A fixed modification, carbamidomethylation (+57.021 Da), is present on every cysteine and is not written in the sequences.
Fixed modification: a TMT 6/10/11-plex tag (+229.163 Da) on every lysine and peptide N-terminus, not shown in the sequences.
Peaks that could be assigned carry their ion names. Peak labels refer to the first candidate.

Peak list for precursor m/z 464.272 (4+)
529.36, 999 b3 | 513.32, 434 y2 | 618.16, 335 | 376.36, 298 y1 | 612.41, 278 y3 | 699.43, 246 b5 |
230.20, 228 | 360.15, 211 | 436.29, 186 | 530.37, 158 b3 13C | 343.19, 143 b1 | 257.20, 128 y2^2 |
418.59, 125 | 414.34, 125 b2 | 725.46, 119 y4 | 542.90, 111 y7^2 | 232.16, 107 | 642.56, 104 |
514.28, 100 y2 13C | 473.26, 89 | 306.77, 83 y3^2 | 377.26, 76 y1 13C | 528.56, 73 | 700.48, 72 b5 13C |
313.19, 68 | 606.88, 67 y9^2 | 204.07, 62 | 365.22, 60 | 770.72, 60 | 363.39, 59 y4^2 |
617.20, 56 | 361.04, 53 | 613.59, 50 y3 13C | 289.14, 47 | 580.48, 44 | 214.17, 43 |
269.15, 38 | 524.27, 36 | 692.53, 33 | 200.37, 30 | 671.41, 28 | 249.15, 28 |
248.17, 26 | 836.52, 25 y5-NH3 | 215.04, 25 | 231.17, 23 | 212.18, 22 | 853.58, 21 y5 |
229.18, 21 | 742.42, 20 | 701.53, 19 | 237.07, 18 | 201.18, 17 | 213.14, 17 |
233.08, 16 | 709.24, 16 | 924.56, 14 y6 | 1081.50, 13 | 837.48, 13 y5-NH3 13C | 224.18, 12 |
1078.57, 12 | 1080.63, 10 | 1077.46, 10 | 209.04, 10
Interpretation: LADIGACAQIVHK (very high, 99%)
PTMs: only the fixed ones | Chemical formula: C76[13C]8H142N20[15N]2O22S | Monoisotopic mass: 1853.0599 Da | Bonds covered: 12 of 12 | Source protein: Cystathionine gamma-lyase (Cth, Q8VCN5) | Location: 165-177 | Precursor neutral mass: 1853.059 Da | Order taken from the database: none

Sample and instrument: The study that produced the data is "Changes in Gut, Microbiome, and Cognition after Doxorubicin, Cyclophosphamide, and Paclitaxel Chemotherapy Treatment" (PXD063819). Organism(s): Mus musculus. Mice were treated with chemotherapy (doxorubicin, cyclophosphamide and paclitaxel) to relate intestinal inflammation, gut microbiome changes and cognitive changes. Proteins were quantified in one TMT multiplex combining treated and control samples, split into basic-pH super-fractions. Cleaved with trypsin. Recorded on Orbitrap Eclipse. Low-resolution MS/MS; allow 0.5 m/z on fragment masses.